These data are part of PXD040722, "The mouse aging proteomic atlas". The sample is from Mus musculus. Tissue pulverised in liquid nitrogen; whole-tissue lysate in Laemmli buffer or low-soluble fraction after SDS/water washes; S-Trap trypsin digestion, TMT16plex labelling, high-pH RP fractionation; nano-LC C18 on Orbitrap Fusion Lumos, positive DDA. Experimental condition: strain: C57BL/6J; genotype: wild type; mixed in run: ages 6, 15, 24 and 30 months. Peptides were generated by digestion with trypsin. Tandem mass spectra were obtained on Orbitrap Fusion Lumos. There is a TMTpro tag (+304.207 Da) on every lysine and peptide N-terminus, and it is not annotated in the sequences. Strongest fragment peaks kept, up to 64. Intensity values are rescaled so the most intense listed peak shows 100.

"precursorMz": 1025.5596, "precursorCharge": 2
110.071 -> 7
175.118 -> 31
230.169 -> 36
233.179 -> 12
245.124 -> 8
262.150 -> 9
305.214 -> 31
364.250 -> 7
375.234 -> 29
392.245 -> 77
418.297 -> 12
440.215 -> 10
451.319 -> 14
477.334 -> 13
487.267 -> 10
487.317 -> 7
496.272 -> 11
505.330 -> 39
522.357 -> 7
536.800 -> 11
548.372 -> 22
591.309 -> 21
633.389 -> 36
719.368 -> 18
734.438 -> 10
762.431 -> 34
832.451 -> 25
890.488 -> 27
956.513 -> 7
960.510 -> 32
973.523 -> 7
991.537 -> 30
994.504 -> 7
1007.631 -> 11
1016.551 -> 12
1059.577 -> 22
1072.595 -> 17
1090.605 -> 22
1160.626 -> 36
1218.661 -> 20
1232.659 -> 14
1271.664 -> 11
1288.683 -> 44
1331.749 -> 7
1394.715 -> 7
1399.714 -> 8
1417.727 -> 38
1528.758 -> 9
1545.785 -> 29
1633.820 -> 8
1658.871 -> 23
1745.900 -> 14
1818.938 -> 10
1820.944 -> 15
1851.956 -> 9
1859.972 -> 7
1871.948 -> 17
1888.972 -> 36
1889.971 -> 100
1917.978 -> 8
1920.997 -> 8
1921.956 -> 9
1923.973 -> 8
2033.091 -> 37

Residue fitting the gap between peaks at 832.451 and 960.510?
The difference is 128.059, which corresponds to glutamine (Q), residue mass 128.059.

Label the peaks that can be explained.
175.118 -> y1+ | 262.150 -> y2+ | 375.234 -> y3+ | 591.309 -> y5+ | 719.368 -> y6+ | 832.451 -> y7+ | 960.510 -> y8+ | 1059.577 -> y9+ | 1160.626 -> y10+ | 1288.683 -> y11+ | 1417.727 -> y12+ | 1545.785 -> y13+ | 1658.871 -> y14+ | 392.245 -> b1+ | 505.330 -> b2+ | 633.389 -> b3+ | 762.431 -> b4+ | 890.488 -> b5+ | 991.537 -> b6+ | 1090.605 -> b7+ | 1218.661 -> b8+ | 1331.749 -> b9+ | 245.124 -> y2-NH3+ | 1271.664 -> y11-NH3+ | 1399.714 -> y12-H2O+ | 1528.758 -> y13-NH3+ | 487.317 -> b2-H2O+ | 973.523 -> b6-H2O+ | 1072.595 -> b7-H2O+ | 364.250 -> a1+ | 477.334 -> a2+ | 734.438 -> a4+ | 1016.551 -> parent-H2O++ | 305.214 -> cleaved tag

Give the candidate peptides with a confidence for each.
  SLQEQTVQLQSELSR, 99%

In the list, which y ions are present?
y1, y2, y3, y5, y6, y7, y8, y9, y10, y11, y12, y13 and y14.